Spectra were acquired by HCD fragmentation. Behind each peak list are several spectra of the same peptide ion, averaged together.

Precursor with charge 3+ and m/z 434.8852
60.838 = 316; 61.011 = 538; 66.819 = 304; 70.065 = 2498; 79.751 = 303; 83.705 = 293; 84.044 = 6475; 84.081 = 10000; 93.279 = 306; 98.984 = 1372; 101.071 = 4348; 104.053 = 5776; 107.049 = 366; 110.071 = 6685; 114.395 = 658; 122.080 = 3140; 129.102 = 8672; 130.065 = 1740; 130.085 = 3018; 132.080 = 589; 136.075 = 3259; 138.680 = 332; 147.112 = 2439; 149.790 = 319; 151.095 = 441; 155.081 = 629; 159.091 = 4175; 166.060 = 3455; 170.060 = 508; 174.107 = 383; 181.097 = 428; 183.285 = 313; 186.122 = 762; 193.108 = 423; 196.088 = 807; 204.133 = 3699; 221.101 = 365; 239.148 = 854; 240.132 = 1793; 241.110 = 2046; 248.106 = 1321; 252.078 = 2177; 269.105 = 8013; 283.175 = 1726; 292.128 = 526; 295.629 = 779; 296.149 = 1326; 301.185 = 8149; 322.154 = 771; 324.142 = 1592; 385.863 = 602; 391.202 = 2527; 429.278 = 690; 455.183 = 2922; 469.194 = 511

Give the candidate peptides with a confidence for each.
MHWYQQKPGK
Certainty: 99%
Next best: none found

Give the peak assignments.
84.081 = imm. K-NH3 | 129.102 = y1-H2O | 301.185 = y3 | 269.105 = b2 | 110.071 = imm. H | 84.044 = imm. Q-NH3 | 104.053 = imm. M | 101.071 = imm. Q | 159.091 = imm. W | 204.133 = y2 | 136.075 = imm. Y | 130.085 = y1-NH3 | 455.183 = b3 | 391.202 = y9+++ | 70.065 = imm. P | 147.112 = y1 | 241.110 = a2 | 283.175 = y3-H2O | 324.142 = HW internal | 296.149 = HW-CO internal | 186.122 = y2-H2O | 429.278 = y4 | 155.081 = PG internal | 292.128 = YQ internal | 151.095 = y3++